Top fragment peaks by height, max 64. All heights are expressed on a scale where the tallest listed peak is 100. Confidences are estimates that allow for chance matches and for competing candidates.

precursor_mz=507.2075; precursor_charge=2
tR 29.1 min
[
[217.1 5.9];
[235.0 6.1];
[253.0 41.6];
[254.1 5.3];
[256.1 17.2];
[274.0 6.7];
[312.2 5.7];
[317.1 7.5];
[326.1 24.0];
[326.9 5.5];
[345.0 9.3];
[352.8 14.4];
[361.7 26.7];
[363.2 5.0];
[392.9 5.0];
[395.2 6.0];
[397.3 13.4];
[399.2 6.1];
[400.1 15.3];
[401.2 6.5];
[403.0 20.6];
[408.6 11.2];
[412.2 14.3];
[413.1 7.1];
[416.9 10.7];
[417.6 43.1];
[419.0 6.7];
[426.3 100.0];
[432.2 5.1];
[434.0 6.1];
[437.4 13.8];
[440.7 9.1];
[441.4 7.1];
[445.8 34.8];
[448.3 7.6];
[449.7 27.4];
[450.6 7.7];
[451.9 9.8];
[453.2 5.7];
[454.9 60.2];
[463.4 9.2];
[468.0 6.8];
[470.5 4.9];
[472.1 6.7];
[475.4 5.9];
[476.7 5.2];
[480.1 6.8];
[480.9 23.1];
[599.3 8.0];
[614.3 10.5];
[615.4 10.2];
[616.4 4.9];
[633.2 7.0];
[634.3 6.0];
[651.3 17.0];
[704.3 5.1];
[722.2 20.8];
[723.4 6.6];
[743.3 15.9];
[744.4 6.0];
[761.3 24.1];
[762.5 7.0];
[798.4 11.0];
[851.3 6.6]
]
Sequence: DHFNHAEGS [0.99]
Formula: C42H56N14O16; Intensity explained: 54%; Bond coverage: 7 of 8; Protein match: Dolichyl-diphosphooligosaccharide--protein glycosyltransferase subunit wbp1 (wbp1, O59866); Residues: 133-141; Order taken from the database: N4-H5
Ion assignments: 235.0 (b2-H2O), 253.0 (b2), 274.0 (y3-H2O), 326.1 (b5++), 361.7 (b6++), 363.2 (y4), 400.1 (b3), 426.3 (b7++), 445.8 (b8-H2O++), 449.7 (y8++), 454.9 (b8++), 614.3 (y6), 633.2 (b5-H2O), 651.3 (b5), 704.3 (b6-H2O), 722.2 (b6), 723.4 (b6 isotope), 743.3 (y7-H2O), 744.4 (y7-H2O isotope), 761.3 (y7), 762.5 (y7 isotope), 851.3 (b7)

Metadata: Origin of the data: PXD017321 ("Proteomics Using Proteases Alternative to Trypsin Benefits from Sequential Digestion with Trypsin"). Species: Schizosaccharomyces pombe OY26. The study compares proteases alternative to trypsin (elastase, AspN, GluC, chymotrypsin, proteinase K), alone or in sequential digestion with trypsin, for protein identification and sequence coverage in fission yeast whole cell lysates. The runs deposited here are replicate digests of one lysate with AspN or GluC. Sample conditions: strain: oy26; material: whole cell lysate; extract: in-gel digest with AspN. Digestion enzyme: Asp-N. Acquisition details: instrument LTQ Orbitrap Elite, fragmentation CID. Fragments were measured at unit resolution, so match them within 0.5 m/z.